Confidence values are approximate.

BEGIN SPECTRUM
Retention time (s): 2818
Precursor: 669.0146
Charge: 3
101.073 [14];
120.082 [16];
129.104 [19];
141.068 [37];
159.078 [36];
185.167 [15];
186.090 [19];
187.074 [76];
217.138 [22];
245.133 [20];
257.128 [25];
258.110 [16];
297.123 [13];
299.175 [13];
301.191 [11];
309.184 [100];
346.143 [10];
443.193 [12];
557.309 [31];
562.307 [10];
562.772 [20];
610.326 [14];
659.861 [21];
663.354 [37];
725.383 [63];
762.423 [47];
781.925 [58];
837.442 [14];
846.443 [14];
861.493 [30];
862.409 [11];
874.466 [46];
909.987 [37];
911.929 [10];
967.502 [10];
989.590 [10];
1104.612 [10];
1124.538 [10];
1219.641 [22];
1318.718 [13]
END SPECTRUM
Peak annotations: 187.074 = b_2 | 725.383 = y_13^2 | 781.925 = y_14^2 | 762.423 = y_7 | 874.466 = y_16^2 | 909.987 = y_17^2 | 663.354 = y_6 | 159.078 = a_2 | 861.493 = y_8 | 257.128 = int(AGQ) | 1219.641 = y_11 | 217.138 = int(IM-CO) | 659.861 = y_12^2 | 245.133 = int(IM) | 129.104 = y_1-H2O | 186.090 = int(GQ) | 258.110 = b_3 | 120.082 = imm F | 610.326 = y_11^2 | 101.073 = imm Q | 837.442 = y_15-NH3^2 | 297.123 = b_4-H2O | 1318.718 = y_12 | 299.175 = int(GQI) | 443.193 = b_5 | 301.191 = y_3 | 562.307 = y_5 | 989.590 = y_9 | 1104.612 = y_10 | 967.502 = y_18^2
Ranking: {"ADAGQIMVDDKVVTFNGPK": "99%"}
Modified residues: none | Formula: C87H141N23O29S | Calculated mass: 2003.9986 Da | Precursor error: +11.6 ppm | Bonds covered: 14 of 18 | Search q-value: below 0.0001 | Precursor neutral mass: 2004.022 Da

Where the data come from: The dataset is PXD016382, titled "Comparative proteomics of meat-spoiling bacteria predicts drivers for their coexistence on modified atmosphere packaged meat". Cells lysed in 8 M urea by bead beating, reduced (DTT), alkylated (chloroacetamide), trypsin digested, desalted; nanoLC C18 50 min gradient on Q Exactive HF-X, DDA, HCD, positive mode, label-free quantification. Experimental condition: material: bacterial cells; medium: meat simulation medium; time: exponential growth phase. enzyme=trypsin. Measured on Q Exactive HF-X (HCD).